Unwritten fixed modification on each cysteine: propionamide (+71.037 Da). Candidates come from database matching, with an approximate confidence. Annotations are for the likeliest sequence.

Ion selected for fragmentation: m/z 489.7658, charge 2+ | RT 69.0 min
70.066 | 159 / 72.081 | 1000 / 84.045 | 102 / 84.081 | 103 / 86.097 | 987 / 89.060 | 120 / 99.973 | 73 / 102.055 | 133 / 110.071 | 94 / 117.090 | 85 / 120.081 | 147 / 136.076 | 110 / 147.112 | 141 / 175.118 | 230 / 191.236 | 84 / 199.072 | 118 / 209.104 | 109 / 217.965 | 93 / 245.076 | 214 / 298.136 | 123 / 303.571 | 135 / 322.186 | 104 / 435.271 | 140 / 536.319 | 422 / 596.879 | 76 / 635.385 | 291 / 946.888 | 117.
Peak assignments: 175.118 (y_1 +R) | 322.186 (y_2 +F) | 435.271 (y_3 +L) | 536.319 (y_4 +T) | 635.385 (y_5 +V) | 245.076 (b_2 +ED) | 102.055 (a_1) | 72.081 (imm V) | 84.045 (imm E-H2O) | 86.097 (imm L/I) | 120.081 (imm F)
Likeliest peptide: EDVVTLFR - 99%
Mods: none
Elemental formula: C44H71N11O14
Backbone bonds with an ion: 6 of 7
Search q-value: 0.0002
Order taken from the database: E1-D2

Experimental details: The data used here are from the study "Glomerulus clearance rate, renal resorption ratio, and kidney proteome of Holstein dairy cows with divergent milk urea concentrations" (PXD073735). The sample originates from Bos taurus. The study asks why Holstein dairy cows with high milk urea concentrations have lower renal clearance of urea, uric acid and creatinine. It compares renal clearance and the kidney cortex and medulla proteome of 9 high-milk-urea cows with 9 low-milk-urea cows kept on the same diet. Experimental condition: strain: German Holstein; material: kidney cortex and medulla; medium: total mixed ration, 15% crude protein. The protein sample was treated with trypsin for digestion. The experiment used Q Exactive HF as its mass spectrometer.